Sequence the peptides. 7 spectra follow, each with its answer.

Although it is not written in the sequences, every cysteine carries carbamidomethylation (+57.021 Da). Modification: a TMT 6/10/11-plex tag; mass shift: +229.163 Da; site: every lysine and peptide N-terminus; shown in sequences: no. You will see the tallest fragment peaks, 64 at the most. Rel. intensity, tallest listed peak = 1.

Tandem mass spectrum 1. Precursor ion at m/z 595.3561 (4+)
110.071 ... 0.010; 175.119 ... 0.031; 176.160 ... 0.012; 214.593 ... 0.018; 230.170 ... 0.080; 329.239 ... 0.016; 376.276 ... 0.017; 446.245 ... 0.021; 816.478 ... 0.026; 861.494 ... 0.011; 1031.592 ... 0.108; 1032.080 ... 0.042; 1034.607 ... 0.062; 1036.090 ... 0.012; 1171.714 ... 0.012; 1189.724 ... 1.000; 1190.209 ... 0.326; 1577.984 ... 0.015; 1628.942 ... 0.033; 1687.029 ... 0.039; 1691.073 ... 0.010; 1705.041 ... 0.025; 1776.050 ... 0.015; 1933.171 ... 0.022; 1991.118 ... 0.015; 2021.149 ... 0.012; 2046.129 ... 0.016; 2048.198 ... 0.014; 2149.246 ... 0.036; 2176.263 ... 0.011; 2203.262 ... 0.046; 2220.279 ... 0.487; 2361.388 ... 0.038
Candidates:
1. TDQNLGKAEEKTK (90%)
Peaks accounted for: 230.170 (intact tag), 376.276 (y(1)), 446.245 (b(2)), 1577.984 (y(8)), 1691.073 (y(9)), 1933.171 (y(11)), 2048.198 (y(12))

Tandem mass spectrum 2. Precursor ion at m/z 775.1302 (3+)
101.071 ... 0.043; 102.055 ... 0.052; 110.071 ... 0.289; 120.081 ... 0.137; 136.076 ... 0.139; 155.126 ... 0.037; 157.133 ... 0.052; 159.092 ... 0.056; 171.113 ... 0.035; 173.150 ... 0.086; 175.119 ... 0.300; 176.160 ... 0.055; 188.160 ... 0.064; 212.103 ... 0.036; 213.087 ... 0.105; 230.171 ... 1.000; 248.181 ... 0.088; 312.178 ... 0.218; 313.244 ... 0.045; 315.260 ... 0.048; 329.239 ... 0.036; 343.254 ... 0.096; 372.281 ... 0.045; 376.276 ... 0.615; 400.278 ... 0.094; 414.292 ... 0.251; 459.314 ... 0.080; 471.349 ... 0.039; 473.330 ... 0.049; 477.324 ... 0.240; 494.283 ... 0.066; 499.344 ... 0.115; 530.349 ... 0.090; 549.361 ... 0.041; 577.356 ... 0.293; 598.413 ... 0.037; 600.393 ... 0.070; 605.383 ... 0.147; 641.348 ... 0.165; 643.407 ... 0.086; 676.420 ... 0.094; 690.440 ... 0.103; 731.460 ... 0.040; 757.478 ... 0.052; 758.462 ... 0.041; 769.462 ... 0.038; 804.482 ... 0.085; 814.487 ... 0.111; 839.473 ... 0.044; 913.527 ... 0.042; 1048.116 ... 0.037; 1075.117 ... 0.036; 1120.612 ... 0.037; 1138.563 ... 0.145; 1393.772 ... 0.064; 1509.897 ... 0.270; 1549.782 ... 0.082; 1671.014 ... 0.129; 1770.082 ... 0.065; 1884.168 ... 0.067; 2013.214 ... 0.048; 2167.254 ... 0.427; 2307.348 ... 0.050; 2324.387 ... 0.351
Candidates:
1. GLVVTDLKAESVVLEHR (98%)
Peaks accounted for: 102.055 (imm. E), 110.071 (imm. H), 175.119 (y(1)), 230.171 (intact tag), 312.178 (y(2)), 372.281 (a(2)), 400.278 (b(2)), 471.349 (a(3)), 499.344 (b(3)), 598.413 (b(4)), 769.462 (p-NH3+++), 814.487 (b(6)), 839.473 (y(7)), 1509.897 (y(11)), 1671.014 (b(12)), 1770.082 (b(13))

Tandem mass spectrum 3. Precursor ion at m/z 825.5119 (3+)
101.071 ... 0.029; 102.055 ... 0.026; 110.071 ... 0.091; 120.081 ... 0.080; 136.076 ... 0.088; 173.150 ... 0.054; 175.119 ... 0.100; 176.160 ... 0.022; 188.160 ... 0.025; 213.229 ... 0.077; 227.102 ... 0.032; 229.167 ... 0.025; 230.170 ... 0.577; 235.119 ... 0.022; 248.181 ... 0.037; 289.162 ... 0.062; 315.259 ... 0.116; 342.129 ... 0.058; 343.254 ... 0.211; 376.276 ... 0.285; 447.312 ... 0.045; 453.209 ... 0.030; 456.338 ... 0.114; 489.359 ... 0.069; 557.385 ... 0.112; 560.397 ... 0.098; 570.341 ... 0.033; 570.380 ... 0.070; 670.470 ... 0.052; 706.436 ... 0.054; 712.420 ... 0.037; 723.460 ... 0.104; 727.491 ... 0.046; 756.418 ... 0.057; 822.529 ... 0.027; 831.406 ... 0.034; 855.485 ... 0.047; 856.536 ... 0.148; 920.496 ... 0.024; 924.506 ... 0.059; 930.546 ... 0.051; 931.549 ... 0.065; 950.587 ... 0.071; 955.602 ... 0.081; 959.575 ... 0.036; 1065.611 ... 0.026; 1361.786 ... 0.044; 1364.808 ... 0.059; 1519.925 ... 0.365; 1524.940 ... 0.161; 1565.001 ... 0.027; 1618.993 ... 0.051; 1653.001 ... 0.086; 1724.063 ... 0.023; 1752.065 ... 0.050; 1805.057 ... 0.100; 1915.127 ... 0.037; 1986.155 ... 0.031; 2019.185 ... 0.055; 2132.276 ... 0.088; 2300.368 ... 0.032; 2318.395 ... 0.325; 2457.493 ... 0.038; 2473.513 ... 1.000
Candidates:
1. ILTLGEVPKDQVYALK (99%)
Peaks accounted for: 101.071 (imm. Q), 102.055 (imm. E), 136.076 (imm. Y), 230.170 (intact tag), 315.259 (a(1)), 343.254 (b(1)), 376.276 (y(1)), 456.338 (b(2)), 489.359 (y(2)), 557.385 (b(3)), 560.397 (y(3)), 570.341 (int PKD), 670.470 (b(4)), 706.436 (y(4)-NH3), 723.460 (y(4)), 727.491 (b(5)), 822.529 (y(5)), 856.536 (b(6)), 950.587 (y(6)), 955.602 (b(7)), 959.575 (y(13)++), 1065.611 (y(7)), 1519.925 (y(9)), 1524.940 (b(10)), 1618.993 (y(10)), 1653.001 (b(11)), 1724.063 (a(12)), 1752.065 (b(12)), 1805.057 (y(12)), 1915.127 (b(13)), 1986.155 (b(14)), 2019.185 (y(14)), 2132.276 (y(15))

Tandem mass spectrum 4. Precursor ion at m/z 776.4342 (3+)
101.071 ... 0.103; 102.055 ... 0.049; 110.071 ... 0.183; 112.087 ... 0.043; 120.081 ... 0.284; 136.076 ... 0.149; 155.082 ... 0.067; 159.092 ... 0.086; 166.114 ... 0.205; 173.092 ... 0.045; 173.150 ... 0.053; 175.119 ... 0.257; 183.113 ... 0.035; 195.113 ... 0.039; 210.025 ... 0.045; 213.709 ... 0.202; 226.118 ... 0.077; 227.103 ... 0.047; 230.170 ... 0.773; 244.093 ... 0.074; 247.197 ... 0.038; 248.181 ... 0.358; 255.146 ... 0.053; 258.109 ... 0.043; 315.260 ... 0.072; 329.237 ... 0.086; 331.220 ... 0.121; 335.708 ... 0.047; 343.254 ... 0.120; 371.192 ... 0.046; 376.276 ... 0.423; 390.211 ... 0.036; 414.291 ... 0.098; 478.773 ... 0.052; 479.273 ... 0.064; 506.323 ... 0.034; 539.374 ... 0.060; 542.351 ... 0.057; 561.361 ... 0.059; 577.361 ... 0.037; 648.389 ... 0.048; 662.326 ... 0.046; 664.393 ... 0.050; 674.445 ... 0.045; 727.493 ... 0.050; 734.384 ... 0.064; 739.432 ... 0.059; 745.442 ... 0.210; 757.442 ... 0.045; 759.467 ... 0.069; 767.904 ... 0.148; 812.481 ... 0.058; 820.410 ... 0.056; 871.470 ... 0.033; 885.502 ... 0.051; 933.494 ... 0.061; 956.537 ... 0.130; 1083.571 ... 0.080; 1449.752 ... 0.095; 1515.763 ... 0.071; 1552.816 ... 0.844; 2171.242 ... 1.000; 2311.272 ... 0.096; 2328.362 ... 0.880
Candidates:
1. LAQQSQALQELISELDRR (90%)
Peaks accounted for: 101.071 (imm. Q), 102.055 (imm. E), 112.087 (imm. R-NH3), 166.114 (y(2)++), 175.119 (y(1)), 230.170 (intact tag), 315.260 (a(1)), 331.220 (y(2)), 343.254 (b(1)), 371.192 (int LQE), 414.291 (b(2)), 542.351 (b(3)), 739.432 (b(5)-H2O), 757.442 (b(5)), 871.470 (y(7)-NH3), 885.502 (b(6)), 956.537 (b(7))

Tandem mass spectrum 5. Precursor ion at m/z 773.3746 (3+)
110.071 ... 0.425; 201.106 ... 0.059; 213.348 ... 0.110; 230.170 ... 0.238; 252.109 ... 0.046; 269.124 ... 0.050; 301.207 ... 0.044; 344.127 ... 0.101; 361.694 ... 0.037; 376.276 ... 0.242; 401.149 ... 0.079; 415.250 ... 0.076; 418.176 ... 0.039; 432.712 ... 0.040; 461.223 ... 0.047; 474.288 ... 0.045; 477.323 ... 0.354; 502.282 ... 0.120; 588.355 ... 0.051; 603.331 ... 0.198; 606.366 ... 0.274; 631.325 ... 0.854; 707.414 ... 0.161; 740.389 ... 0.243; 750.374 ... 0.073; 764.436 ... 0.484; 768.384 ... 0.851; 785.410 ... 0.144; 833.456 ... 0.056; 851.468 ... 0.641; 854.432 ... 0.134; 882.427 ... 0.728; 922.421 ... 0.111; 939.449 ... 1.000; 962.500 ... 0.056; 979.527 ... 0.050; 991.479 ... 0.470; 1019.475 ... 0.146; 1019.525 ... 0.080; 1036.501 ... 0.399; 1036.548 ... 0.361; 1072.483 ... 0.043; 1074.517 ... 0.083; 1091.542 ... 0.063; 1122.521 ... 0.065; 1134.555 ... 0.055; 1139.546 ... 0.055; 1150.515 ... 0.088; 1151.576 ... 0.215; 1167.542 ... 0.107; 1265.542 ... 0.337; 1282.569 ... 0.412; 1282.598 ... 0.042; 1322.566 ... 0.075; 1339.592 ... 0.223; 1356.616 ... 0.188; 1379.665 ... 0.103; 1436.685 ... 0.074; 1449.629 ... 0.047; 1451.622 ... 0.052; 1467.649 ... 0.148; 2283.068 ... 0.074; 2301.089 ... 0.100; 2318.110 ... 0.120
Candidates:
1. ANSEHNGPMDGQSGTETK (99%)
Peaks accounted for: 110.071 (imm. H), 230.170 (intact tag), 252.109 (int HN), 269.124 (int NGP), 301.207 (b(1)), 344.127 (int PMD), 376.276 (y(1)), 401.149 (int GPMD), 415.250 (b(2)), 432.712 (b(6)-H2O++), 461.223 (b(7)-H2O++), 474.288 (a(3)), 477.323 (y(2)), 502.282 (b(3)), 588.355 (y(3)-H2O), 603.331 (a(4)), 606.366 (y(3)), 631.325 (b(4)), 707.414 (y(4)), 740.389 (a(5)), 750.374 (b(5)-H2O), 764.436 (y(5)), 768.384 (b(5)), 833.456 (y(6)-H2O), 851.468 (y(6)), 854.432 (a(6)), 882.427 (b(6)), 922.421 (b(7)-NH3), 939.449 (b(7)), 962.500 (y(7)-NH3), 979.527 (y(7)), 1019.475 (b(8)-NH3), 1019.525 (y(8)-NH3), 1036.501 (b(8)), 1036.548 (y(8)), 1134.555 (y(9)-NH3), 1139.546 (a(9)), 1150.515 (b(9)-NH3), 1151.576 (y(9)), 1167.542 (b(9)), 1265.542 (b(10)-NH3), 1282.569 (b(10)), 1322.566 (b(11)-NH3), 1339.592 (b(11)), 1379.665 (y(11)), 1436.685 (y(12)), 1449.629 (b(12)-H2O), 1467.649 (b(12)), 2318.110 (p)

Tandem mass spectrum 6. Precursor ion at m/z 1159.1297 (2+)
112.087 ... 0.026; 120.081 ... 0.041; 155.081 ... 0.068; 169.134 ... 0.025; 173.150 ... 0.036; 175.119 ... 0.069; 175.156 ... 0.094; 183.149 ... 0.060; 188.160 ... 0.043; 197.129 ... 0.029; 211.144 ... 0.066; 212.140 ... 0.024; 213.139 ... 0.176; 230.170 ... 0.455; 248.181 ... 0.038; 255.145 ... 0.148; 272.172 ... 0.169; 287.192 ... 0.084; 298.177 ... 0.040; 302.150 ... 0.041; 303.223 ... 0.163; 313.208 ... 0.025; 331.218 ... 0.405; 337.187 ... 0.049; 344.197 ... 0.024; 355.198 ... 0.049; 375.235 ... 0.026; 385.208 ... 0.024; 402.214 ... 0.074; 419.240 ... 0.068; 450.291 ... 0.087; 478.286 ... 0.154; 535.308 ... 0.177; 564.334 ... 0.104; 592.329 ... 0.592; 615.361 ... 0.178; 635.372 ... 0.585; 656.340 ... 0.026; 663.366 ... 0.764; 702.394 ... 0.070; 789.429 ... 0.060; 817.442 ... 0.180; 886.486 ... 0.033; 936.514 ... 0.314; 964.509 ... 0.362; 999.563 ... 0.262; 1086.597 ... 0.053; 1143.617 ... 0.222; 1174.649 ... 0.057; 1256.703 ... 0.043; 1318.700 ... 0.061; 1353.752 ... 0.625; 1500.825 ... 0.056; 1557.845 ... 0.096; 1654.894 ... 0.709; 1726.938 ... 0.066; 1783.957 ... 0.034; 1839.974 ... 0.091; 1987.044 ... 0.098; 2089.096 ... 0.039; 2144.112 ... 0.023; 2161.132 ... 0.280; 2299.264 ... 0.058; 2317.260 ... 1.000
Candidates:
1. TFGGAPGFPLGSPLSSPVFPR (99%)
Peaks accounted for: 112.087 (imm. R-NH3), 120.081 (imm. F), 155.081 (int PG), 169.134 (int PV-CO), 175.119 (y(1)), 183.149 (int PL-CO), 197.129 (int PV), 211.144 (int PL), 230.170 (intact tag), 255.145 (y(2)-NH3), 272.172 (y(2)), 298.177 (int SPL), 302.150 (int PGF), 303.223 (a(1)), 331.218 (b(1)), 344.197 (int PVF), 355.198 (int PLGS), 385.208 (int SPLS), 402.214 (y(3)-NH3), 419.240 (y(3)), 450.291 (a(2)), 478.286 (b(2)), 535.308 (b(3)), 564.334 (a(4)), 592.329 (b(4)), 615.361 (y(5)), 635.372 (a(5)), 663.366 (b(5)), 702.394 (y(6)), 789.429 (y(7)), 817.442 (b(7)), 936.514 (a(8)), 964.509 (b(8)), 999.563 (y(9)), 1086.597 (y(10)), 1143.617 (y(11)), 1174.649 (b(10)), 1256.703 (y(12)), 1318.700 (b(12)), 1353.752 (y(13)), 1500.825 (y(14)), 1557.845 (y(15)), 1654.894 (y(16)), 1839.974 (y(19)), 1987.044 (y(20)), 2317.260 (p)

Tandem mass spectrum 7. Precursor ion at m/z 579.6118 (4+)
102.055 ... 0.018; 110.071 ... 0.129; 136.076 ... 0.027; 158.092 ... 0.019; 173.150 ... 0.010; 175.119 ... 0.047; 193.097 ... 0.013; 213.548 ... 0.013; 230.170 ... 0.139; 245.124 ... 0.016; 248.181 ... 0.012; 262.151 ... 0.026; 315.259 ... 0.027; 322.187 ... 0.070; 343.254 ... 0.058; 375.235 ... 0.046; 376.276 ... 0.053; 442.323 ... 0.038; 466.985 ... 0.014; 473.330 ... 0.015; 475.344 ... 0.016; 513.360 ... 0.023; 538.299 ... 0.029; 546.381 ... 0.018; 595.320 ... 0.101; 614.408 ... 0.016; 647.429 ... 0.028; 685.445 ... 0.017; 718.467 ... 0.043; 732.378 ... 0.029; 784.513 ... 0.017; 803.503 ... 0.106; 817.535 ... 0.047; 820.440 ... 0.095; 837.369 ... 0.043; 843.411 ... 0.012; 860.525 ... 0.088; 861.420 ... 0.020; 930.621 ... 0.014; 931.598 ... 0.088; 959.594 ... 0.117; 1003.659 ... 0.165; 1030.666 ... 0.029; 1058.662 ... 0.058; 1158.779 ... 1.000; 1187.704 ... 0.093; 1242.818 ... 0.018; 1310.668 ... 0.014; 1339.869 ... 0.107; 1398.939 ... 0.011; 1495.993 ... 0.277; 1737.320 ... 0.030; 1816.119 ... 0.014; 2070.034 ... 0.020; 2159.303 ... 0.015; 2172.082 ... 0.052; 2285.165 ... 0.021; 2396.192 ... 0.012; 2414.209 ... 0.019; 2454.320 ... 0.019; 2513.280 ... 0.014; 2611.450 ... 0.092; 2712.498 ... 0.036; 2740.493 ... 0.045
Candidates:
1. FSLQDPPNKKPK (90%)
Peaks accounted for: 230.170 (intact tag), 376.276 (y(1)), 466.985 (y(6)+++), 473.330 (y(2)), 820.440 (b(5)), 1398.939 (y(6)), 1495.993 (y(7))

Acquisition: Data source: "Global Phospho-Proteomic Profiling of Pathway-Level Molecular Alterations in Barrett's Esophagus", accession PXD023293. The biological material was derived from Homo sapiens. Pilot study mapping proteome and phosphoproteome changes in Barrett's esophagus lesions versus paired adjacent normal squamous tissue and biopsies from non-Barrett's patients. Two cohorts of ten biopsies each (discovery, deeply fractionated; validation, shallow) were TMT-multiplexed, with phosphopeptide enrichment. Digestion protease: trypsin. Instrument for these spectra: Q Exactive HF-X. The peak lists were processed by MaxQuant, which moves fragments of known charge to their 1+ m/z.